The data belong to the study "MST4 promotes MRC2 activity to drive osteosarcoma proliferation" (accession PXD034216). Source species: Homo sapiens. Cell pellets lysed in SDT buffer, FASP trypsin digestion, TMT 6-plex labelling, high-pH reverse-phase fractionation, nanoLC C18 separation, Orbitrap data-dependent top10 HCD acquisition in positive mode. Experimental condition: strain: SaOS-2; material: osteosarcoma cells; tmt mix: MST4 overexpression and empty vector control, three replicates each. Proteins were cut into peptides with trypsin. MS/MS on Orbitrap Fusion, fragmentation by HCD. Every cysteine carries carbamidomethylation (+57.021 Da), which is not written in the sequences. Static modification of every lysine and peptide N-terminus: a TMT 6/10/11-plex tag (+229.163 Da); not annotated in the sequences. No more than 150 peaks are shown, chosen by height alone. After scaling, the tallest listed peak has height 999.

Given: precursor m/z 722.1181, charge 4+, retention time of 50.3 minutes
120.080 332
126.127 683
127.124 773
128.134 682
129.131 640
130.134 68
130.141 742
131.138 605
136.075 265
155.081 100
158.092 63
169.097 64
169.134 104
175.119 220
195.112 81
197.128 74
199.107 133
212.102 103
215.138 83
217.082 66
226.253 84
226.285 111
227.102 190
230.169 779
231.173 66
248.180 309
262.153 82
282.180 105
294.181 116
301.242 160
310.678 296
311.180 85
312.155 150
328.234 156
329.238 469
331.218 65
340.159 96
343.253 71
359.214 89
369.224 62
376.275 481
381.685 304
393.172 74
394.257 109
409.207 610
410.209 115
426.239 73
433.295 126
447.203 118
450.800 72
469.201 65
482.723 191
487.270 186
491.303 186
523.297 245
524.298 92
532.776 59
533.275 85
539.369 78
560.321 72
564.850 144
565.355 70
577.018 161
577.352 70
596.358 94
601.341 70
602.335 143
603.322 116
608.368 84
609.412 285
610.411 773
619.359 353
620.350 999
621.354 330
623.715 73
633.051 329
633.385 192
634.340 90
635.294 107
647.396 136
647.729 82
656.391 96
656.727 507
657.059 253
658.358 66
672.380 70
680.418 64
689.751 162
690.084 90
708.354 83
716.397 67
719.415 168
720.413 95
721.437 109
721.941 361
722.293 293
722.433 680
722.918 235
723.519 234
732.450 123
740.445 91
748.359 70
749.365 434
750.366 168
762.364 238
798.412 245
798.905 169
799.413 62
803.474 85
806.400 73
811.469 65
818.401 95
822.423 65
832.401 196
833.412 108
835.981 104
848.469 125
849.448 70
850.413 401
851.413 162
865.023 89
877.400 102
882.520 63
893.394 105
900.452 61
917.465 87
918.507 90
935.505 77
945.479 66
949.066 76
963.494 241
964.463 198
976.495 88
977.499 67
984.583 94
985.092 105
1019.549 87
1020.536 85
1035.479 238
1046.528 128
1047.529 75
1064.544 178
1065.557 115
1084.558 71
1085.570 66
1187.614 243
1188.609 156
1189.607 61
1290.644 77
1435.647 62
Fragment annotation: y1 (175.12); y3 (369.22); y5 (523.30); y5 2+ (262.15); y6 (620.35); y6 2+ (310.68); y7 (719.42); y8 (848.47); y11 (1187.61); y15 2+ (798.41); b1 (359.21); b2 (487.27); b3 (634.34); b4 (749.37); b5 (850.41); b6 (963.49); b7 (1064.54); b9 (1290.64); y1-NH3 (158.09); y6-NH3 (603.32); b5-H2O (832.40); b6-H2O (945.48); b7-H2O (1046.53); a1 (331.22); a5 (822.42); a6 (935.51); internal-PPV (294.18); internal-PVD (312.16); internal-PNQ (340.16); internal-PPVD (409.21); internal-PNQE (469.20); Imm-F (120.08); intact tag (230.17); reporter ion (126.13); reporter ion (127.12); reporter ion (128.13); reporter ion (129.13); reporter ion (130.13); reporter ion (130.14); reporter ion (131.14); intact tag 13C (231.17); y6 2+ 13C (311.18); internal-PPVD 13C (410.21); y5 13C (524.30); y6 13C (621.35); y7 13C (720.41); b4 13C (750.37); b5-H2O 13C (833.41); b5 13C (851.41); b7-H2O 13C (1047.53); y11 13C (1188.61); y11 13C2 (1189.61)
Top candidate: EQFDTLTPEPPVDPNQEVPPGPPR, near certain
PTMs: only the fixed ones
Elemental formula: C126[13C]4H198N31[15N]O42
Theoretical neutral mass: 2884.4446 Da
Intensity explained: 47%
From protein: La-related protein 1 (LARP1, Q6PKG0)
Taxon: Homo sapiens
Precursor neutral mass: 2884.443 Da
Order not fixed by the main ion series: P8-E9, P10-D13, P14-Q16, P20-G21